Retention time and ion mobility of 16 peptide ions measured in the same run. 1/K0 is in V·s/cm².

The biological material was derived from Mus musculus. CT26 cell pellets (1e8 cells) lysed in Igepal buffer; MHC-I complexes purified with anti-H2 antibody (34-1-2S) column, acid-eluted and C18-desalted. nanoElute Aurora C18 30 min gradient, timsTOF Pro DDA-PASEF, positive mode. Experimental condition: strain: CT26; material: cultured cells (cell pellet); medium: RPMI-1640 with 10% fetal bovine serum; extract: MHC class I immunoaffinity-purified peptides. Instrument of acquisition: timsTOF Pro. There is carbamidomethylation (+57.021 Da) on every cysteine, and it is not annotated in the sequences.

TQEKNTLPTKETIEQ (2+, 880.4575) RT 12.1 min; 1/K0 = 1.130
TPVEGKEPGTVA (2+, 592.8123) RT 11.3 min; 1/K0 = 0.947
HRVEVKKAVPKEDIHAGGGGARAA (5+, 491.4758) RT 9.2 min; 1/K0 = 0.856
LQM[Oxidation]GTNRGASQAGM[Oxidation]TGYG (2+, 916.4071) RT 10.4 min; 1/K0 = 1.120
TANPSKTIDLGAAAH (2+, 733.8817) RT 13.4 min; 1/K0 = 1.044
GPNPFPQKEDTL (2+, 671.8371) RT 17.0 min; 1/K0 = 0.981
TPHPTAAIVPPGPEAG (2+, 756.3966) RT 17.1 min; 1/K0 = 1.016
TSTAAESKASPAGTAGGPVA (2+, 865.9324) RT 11.8 min; 1/K0 = 1.123
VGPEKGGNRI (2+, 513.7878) RT 2.2 min; 1/K0 = 0.848
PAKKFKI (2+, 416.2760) RT 8.9 min; 1/K0 = 0.821
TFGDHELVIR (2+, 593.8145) RT 16.0 min; 1/K0 = 0.946
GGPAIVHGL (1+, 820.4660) RT 16.1 min; 1/K0 = 1.003
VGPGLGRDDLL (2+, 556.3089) RT 20.7 min; 1/K0 = 0.918
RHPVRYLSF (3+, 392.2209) RT 12.9 min; 1/K0 = 0.778
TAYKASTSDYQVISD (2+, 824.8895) RT 16.0 min; 1/K0 = 1.067
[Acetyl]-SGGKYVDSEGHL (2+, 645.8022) RT 14.2 min; 1/K0 = 1.003